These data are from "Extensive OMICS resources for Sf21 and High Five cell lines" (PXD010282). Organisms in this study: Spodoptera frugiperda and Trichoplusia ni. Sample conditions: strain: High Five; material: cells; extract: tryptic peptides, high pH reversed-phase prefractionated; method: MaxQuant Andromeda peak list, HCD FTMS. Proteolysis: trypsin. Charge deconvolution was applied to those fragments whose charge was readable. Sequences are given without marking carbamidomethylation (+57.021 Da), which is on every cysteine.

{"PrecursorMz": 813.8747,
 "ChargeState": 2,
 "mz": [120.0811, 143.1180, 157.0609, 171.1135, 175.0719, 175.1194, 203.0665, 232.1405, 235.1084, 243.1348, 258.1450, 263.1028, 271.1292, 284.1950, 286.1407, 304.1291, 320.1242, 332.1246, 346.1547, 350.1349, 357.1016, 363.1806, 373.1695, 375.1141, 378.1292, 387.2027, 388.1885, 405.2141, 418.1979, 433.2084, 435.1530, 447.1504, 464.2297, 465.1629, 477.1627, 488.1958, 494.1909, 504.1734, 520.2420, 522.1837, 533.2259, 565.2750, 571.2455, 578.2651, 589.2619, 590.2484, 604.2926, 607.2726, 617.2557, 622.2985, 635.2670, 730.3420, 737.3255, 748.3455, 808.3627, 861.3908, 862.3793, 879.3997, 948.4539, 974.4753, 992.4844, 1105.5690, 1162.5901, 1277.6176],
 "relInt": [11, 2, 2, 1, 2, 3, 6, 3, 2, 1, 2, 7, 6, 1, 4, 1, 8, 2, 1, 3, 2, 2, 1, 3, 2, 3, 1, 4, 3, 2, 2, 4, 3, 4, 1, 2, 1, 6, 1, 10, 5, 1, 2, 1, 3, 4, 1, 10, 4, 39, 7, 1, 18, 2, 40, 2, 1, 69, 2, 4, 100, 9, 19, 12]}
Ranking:
  SDFDGILAADGTTMGR (secure, 99%)
PTMs: none
Formula: C67H107N19O26S
Calculated mass: 1625.7355 Da
Error: -0.4 ppm
Explained intensity: 89%
Cleavages seen: 14 of 15
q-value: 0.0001
Species: Trichoplusia ni
Residues whose order the peaks leave open: S1-D2
Marked peaks: 120.08 is immonium F | 143.12 is GI-CO internal | 171.11 is GI internal | 175.07 is a2 | 175.12 is y1 | 203.07 is b2 | 232.14 is y2 | 235.11 is DF-CO internal | 263.10 is DF internal | 284.20 is GIL internal | 286.14 is DGI internal | 320.12 is FDG internal | 332.12 is b3-H2O | 346.15 is y3-NH3 | 350.13 is b3 | 363.18 is y3 | 378.13 is DFD internal | 433.21 is FDGI internal | 435.15 is DFDG internal | 447.15 is b4-H2O | 464.23 is y4 | 465.16 is b4 | 494.19 is a5 | 504.17 is b5-H2O | 522.18 is b5 | 565.28 is y5 | 604.29 is y6-H2O | 607.27 is a6 | 617.26 is b6-H2O | 622.30 is y6 | 635.27 is b6 | 730.34 is b7-H2O | 737.33 is y7 | 748.35 is b7 | 808.36 is y8 | 861.39 is y9-H2O | 862.38 is y9-NH3 | 879.40 is y9 | 974.48 is y10-H2O | 992.48 is y10 | 1105.57 is y11 | 1162.59 is y12 | 1277.62 is y13